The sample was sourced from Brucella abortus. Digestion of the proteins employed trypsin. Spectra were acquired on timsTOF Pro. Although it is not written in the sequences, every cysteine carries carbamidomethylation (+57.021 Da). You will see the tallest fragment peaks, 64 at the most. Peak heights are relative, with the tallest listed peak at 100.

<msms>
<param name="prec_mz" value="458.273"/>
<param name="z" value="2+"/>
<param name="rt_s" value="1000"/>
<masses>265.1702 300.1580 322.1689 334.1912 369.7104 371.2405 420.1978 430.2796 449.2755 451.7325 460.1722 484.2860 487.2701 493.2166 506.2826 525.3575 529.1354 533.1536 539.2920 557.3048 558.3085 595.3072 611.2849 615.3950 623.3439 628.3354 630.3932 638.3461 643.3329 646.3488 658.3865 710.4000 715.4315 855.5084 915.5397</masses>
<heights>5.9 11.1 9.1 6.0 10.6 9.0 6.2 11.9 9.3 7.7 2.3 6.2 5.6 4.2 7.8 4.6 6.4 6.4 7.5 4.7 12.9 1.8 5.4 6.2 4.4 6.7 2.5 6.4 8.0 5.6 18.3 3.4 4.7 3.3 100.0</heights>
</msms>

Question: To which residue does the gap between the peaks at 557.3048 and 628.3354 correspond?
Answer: The difference is 71.0306, which corresponds to alanine (A), residue mass 71.0371.

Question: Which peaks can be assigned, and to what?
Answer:
430.2796  y4
658.3865  y6 +LD
371.2405  b3 +TRL
557.3048  b5 +DA
628.3354  b6 +A
539.2920  b5-H2O
449.2755  parent-H2O²⁺
915.5397  parent
300.1580  LDA internal

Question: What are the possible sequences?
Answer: TRLDAALR
Chance of being right: 98%

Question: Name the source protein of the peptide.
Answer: Protein HflC (hflC, Q57CB2), residues 122 to 129.

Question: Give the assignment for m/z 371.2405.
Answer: That's b3 at m/z 371.2405, in other words the first 3 residues (TRL), charge 1+.